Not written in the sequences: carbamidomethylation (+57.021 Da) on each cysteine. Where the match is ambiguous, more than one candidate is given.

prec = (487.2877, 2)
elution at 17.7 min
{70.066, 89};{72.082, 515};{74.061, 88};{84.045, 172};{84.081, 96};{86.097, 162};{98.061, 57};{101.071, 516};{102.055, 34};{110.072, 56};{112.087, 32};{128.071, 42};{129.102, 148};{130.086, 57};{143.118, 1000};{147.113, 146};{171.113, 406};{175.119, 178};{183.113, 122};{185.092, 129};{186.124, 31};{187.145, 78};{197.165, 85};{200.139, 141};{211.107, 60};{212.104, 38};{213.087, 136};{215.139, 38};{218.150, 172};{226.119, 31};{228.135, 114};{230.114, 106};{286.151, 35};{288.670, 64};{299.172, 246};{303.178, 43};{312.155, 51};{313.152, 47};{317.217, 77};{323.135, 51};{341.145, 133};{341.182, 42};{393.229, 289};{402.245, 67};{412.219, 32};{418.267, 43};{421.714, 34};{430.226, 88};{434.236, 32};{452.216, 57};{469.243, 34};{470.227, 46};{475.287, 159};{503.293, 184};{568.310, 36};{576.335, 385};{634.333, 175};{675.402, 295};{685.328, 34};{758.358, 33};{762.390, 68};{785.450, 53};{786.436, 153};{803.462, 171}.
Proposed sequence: AVQVTGTVAK
P(correct): 99%
Not ruled out: none close
Formula: C42H76N12O14
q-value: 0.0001
From protein: RNA methyltransferase, TrmH family, group 3 (MXAN_3063, Q1D7V2)
Precursor neutral mass: 972.561 Da
Order not fixed by the main ion series: A1-V2
Marked peaks:
{70.066, 89} <?>;{72.082, 515} <imm V>;{74.061, 88} <imm T>;{84.045, 172} <imm Q-NH3>;{84.081, 96} <imm K-NH3>;{86.097, 162} <?>;{98.061, 57} <?>;{101.071, 516} <imm Q>;{102.055, 34} <?>;{110.072, 56} <?>;{112.087, 32} <?>;{128.071, 42} <?>;{129.102, 148} <y1-H2O+>;{130.086, 57} <y1-NH3+>;{143.118, 1000} <a2+>;{147.113, 146} <y1+>;{171.113, 406} <b2+>;{175.119, 178} <?>;{183.113, 122} <?>;{185.092, 129} <?>;{186.124, 31} <?>;{187.145, 78} <?>;{197.165, 85} <?>;{200.139, 141} <y2-H2O+>;{211.107, 60} <?>;{212.104, 38} <?>;{213.087, 136} <?>;{215.139, 38} <?>;{218.150, 172} <y2+>;{226.119, 31} <?>;{228.135, 114} <internal VQ>;{230.114, 106} <?>;{286.151, 35} <?>;{288.670, 64} <y6++>;{299.172, 246} <b3+>;{303.178, 43} <?>;{312.155, 51} <?>;{313.152, 47} <?>;{317.217, 77} <y3+>;{323.135, 51} <?>;{341.145, 133} <?>;{341.182, 42} <?>;{393.229, 289} <y8-H2O++>;{402.245, 67} <?>;{412.219, 32} <?>;{418.267, 43} <y4+>;{421.714, 34} <?>;{430.226, 88} <?>;{434.236, 32} <?>;{452.216, 57} <?>;{469.243, 34} <?>;{470.227, 46} <?>;{475.287, 159} <y5+>;{503.293, 184} <?>;{568.310, 36} <?>;{576.335, 385} <y6+>;{634.333, 175} <?>;{675.402, 295} <y7+>;{685.328, 34} <?>;{758.358, 33} <?>;{762.390, 68} <?>;{785.450, 53} <y8-H2O+>;{786.436, 153} <y8-NH3+>;{803.462, 171} <y8+>.

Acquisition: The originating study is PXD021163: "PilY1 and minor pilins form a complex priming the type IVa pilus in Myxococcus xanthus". This sample is of Myxococcus xanthus DK 1622 origin. Recorded for this sample: strain: DK1622 derivative. Protease used: trypsin. These spectra were measured on Q Exactive.